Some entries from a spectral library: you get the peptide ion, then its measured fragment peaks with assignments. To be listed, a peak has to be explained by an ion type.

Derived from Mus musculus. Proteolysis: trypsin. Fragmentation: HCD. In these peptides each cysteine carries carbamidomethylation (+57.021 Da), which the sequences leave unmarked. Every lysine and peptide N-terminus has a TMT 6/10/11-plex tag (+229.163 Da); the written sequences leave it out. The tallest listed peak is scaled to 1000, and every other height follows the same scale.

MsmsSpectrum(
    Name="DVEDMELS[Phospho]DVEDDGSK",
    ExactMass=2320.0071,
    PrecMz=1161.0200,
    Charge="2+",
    data=[(230.17,1000,"cleaved tag"),(345.20,730,"b1"),(376.28,232,"y1"),(416.27,145,"a2"),(444.27,205,"b2"),(463.31,67,"y2"),(520.33,745,"y3"),(545.31,72,"a3"),(573.31,204,"b3"),(635.36,314,"y4"),(688.34,680,"b4"),(750.38,112,"y5"),(819.37,128,"b5"),(879.42,91,"y6"),(920.42,77,"a6"),(948.42,237,"b6"),(978.49,121,"y7"),(1245.55,122,"b9-H3PO4"),(1246.55,141,"b9-H3PO4 13C")]
)
Estimated confidence: 0.99

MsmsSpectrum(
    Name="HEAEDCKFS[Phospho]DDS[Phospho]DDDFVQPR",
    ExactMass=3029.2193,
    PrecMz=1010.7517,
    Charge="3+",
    data=[(101.07,110,"imm(Q)"),(110.07,188,"imm(H)"),(112.09,106,"imm(R-NH3)"),(120.08,122,"imm(F)"),(158.09,68,"y1-NH3"),(175.12,323,"y1"),(230.17,983,"cleaved tag"),(255.15,329,"y2-NH3"),(263.10,71,"int DF"),(272.17,401,"y2"),(367.23,355,"b1"),(468.28,72,"a2"),(496.27,318,"b2"),(499.30,76,"y4"),(567.31,83,"b3"),(646.37,1000,"y5"),(664.84,298,"b7²⁺"),(696.35,214,"b4"),(738.37,110,"b8²⁺"),(761.39,344,"y6"),(772.88,205,"b9-H3PO4²⁺"),(811.38,432,"b5"),(830.40,313,"b10-H3PO4²⁺"),(876.42,342,"y7"),(887.91,299,"b11-H3PO4²⁺"),(978.09,260,"parent-H3PO4³⁺"),(1175.49,259,"y10-H3PO4")]
)
Estimated confidence: 0.99

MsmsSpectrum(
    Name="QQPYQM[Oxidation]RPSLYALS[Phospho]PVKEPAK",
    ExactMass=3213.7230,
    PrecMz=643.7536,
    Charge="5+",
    data=[(101.07,67,"imm(Q)"),(136.08,999,"imm(Y)"),(230.17,657,"cleaved tag"),(272.69,294,"y3²⁺"),(358.23,234,"b1"),(376.28,360,"y1"),(409.60,121,"y7³⁺"),(447.31,363,"y2"),(486.29,507,"b2"),(487.31,100,"int KE"),(506.83,104,"y5-H2O²⁺"),(515.84,690,"y5²⁺"),(544.37,1000,"y3"),(565.37,281,"y6²⁺"),(589.30,61,"b7²⁺"),(613.90,570,"y7²⁺"),(648.41,300,"y8-H3PO4²⁺"),(655.39,78,"y4-H2O"),(673.41,146,"y4"),(681.35,171,"b9²⁺"),(704.95,333,"y9-H3PO4²⁺"),(737.89,432,"b10²⁺"),(740.47,248,"y10-H3PO4²⁺"),(780.45,59,"y10-H2O²⁺"),(819.42,479,"b11²⁺"),(822.00,77,"y11-H3PO4²⁺"),(854.94,434,"b12²⁺"),(945.99,69,"b14-H3PO4²⁺")]
)
Estimated confidence: 0.99

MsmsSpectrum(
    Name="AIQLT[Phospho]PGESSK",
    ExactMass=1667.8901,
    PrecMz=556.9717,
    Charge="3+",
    data=[(101.07,178,"imm(Q)"),(102.06,125,"imm(E)"),(230.17,403,"cleaved tag"),(284.12,239,"int PGE"),(301.21,246,"b1"),(376.28,340,"y1"),(386.30,91,"a2"),(414.29,531,"b2"),(417.23,237,"y6²⁺"),(463.31,374,"y2"),(514.36,99,"a3"),(542.35,1000,"b3"),(550.34,759,"y3"),(655.43,176,"b4"),(661.37,96,"y4-H2O"),(679.38,219,"y4"),(718.39,57,"y5-H2O"),(736.40,584,"y5"),(738.47,723,"b5-H3PO4"),(833.45,210,"y6")]
)
Estimated confidence: 0.99

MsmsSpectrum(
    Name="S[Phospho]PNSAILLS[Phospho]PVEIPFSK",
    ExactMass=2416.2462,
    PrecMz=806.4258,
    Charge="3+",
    data=[(102.06,36,"imm(E)"),(120.08,65,"imm(F)"),(169.13,141,"int PV-CO"),(197.13,104,"int PV"),(217.13,107,"int PF-CO"),(230.17,201,"cleaved tag"),(245.13,40,"int PF"),(326.17,137,"int PVE"),(354.22,115,"y4²⁺"),(364.13,53,"int S[Phospho]PV"),(376.28,141,"y1"),(397.17,165,"b1"),(463.31,288,"y2"),(608.27,34,"b3"),(610.38,170,"y3"),(668.36,36,"b5-H3PO4"),(677.29,62,"b4-H2O"),(707.43,1000,"y4"),(748.32,153,"b5-H2O"),(766.33,62,"b5"),(781.44,58,"b6-H3PO4"),(820.51,92,"y5"),(851.42,59,"a6"),(879.42,287,"b6"),(894.53,59,"b7-H3PO4"),(949.56,69,"y6"),(992.50,216,"b7"),(1105.59,42,"b8"),(1174.61,67,"b9-H3PO4")]
)
Estimated confidence: 0.99

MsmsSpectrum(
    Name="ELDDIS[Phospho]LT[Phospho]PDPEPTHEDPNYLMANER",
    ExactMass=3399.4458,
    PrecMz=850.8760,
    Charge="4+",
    data=[(102.06,102,"imm(E)"),(110.07,478,"imm(H)"),(136.08,217,"imm(Y)"),(171.11,58,"int PT-CO"),(175.12,195,"y1"),(181.10,169,"int PT-H2O"),(185.09,204,"int PD-CO"),(199.11,195,"int PT"),(209.09,85,"int PE-H2O"),(212.10,86,"int PN"),(213.09,286,"int PD"),(227.10,253,"int PE"),(230.17,244,"cleaved tag"),(239.11,57,"int TH"),(267.11,66,"int HE"),(359.21,119,"b1"),(364.13,73,"int HED-H2O"),(382.14,120,"int HED"),(418.21,57,"y3"),(465.21,65,"int EPTH"),(472.30,93,"b2"),(489.24,195,"y4"),(580.24,222,"int PTHED"),(587.33,296,"b3"),(620.28,361,"y5"),(702.35,1000,"b4"),(733.37,210,"y6"),(744.83,107,"y12²⁺"),(745.33,107,"y12²⁺ 13C"),(815.44,244,"b5"),(843.88,175,"y14²⁺"),(844.38,237,"y14²⁺ 13C"),(884.46,221,"b6-H3PO4"),(896.43,116,"y7"),(956.93,145,"y16²⁺"),(957.43,271,"y16²⁺ 13C"),(997.54,88,"b7-H3PO4"),(1010.48,62,"y8"),(1107.53,682,"y9"),(1222.56,132,"y10"),(1351.60,114,"y11")]
)
Estimated confidence: 0.99